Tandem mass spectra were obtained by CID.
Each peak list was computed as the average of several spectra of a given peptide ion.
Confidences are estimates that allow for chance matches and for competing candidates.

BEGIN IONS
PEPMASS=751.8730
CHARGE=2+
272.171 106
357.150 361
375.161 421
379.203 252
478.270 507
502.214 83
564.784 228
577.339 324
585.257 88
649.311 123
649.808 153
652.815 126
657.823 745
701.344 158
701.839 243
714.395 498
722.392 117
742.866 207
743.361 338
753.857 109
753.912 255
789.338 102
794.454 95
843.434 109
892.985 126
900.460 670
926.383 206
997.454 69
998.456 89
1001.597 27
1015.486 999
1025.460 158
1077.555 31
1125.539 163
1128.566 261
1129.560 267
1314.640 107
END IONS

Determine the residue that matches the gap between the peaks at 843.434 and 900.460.
A residue mass of 57.021, that of glycine (G), matches the observed gap of 57.026.

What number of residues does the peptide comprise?
13 residues in total.

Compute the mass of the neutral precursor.
The calculation (m/z − 1.00728) × 2 returns 1501.731 Da.

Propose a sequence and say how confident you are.
TSWLDGEHVVFGR
Assignment confidence: 0.99

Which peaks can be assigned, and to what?
357.150 = b3-H2O; 375.161 = b3; 379.203 = y3; 478.270 = y4; 564.784 = y10++; 577.339 = y5; 585.257 = b5-H2O; 649.311 = y11-NH3++; 649.808 = y11-NH3++ M+1; 657.823 = y11++; 701.344 = y12++; 701.839 = y12++ M+1; 714.395 = y6; 742.866 = parent-H2O++; 743.361 = parent-H2O++ M+1; 789.338 = b7; 843.434 = y7; 900.460 = y8; 926.383 = b8; 997.454 = a9; 998.456 = y9-NH3; 1015.486 = y9; 1025.460 = b9; 1128.566 = y10; 1129.560 = y10 M+1; 1314.640 = y11

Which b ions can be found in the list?
b3, b7, b8 and b9.

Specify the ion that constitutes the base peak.
The peak at m/z 1015.486 comes from y9, that is, the last 9 residues (DGEHVVFGR), charge 1+.

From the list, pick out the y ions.
y3, y4, y5, y6, y7, y8, y9, y10, y11 and y12.